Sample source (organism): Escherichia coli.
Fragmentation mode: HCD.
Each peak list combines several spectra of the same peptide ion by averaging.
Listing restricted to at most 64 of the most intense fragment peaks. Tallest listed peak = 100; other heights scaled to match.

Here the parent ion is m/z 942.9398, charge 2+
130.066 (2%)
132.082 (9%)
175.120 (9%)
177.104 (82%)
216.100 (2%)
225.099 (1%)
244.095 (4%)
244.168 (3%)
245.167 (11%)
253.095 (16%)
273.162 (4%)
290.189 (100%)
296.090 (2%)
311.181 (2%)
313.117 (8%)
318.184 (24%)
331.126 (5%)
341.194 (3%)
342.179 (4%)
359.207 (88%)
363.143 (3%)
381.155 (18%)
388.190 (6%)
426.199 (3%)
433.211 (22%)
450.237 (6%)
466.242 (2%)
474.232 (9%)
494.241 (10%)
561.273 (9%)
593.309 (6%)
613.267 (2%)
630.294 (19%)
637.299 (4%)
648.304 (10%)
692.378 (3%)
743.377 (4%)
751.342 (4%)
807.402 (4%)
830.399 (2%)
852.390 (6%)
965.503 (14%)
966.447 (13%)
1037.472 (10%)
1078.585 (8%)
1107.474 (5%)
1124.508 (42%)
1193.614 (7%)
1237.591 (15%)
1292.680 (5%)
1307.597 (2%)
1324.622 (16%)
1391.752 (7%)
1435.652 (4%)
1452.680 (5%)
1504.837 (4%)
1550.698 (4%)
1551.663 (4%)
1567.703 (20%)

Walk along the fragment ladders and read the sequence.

The precursor ion at m/z 942.9398 carries charge 2+, so its neutral mass is 1883.865 Da.

y ladder, starting at 19.018 for water plus a proton, read from the C-terminus:
y1 175.120: +156.102 = R
y3 359.207: +184.087 = a gap (could be P + S, in either order)
y4 474.232: +115.025 = D
y5 637.299: +163.067 = Y
y6 751.342: +114.043 = N
y7 852.390: +101.048 = T
y9 1037.472: +185.082 = a gap (could be A + N, or G + Q, in either order)
y10 1124.508: +87.036 = S
y11 1237.591: +113.083 = L/I
y12 1324.622: +87.031 = S
y13 1452.680: +128.058 = Q
y14 1567.703: +115.023 = D
Between the last y ion and the whole peptide (MH+): 317.17 = a gap, not read here

Reading the b ions from the N-terminus, with a proton (1.007) as the start:
b? 318.184: +317.177 = a gap, not read here
b? 433.211: +115.027 = D
b? 561.273: +128.062 = Q
b? 648.304: +87.031 = S

What the steps support is [317.177]DQSLS[185.082]TNYD[184.087]R; they leave the rest open. Any L could be I.

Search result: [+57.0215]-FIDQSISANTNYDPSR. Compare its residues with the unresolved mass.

317.177 = [+57.0215]-FI (calculated 317.174)
185.082 = AN (calculated 185.080)
184.087 = PS (calculated 184.085)
Calculated mass 1883.865 Da; observed 1883.865 Da.

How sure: firm
Peak labels:
ion	m/z
y1+	175.120
a1+	177.104
internal QS	216.100
internal DQ	244.095
a2+	290.189
internal DQS-H2O	313.117
b2+	318.184
internal DQS	331.126
y3-H2O+	341.194
y3-NH3+	342.179
y3+	359.207
b3+	433.211
y4+	474.232
b4+	561.273
b5-H2O+	630.294
y5+	637.299
b5+	648.304
b6-H2O+	743.377
y6+	751.342
y7+	852.390
y9+	1037.472
y10-NH3+	1107.474
y10+	1124.508
y11+	1237.591
y12-NH3+	1307.597
y12+	1324.622
y13-NH3+	1435.652
y13+	1452.680
y14+	1567.703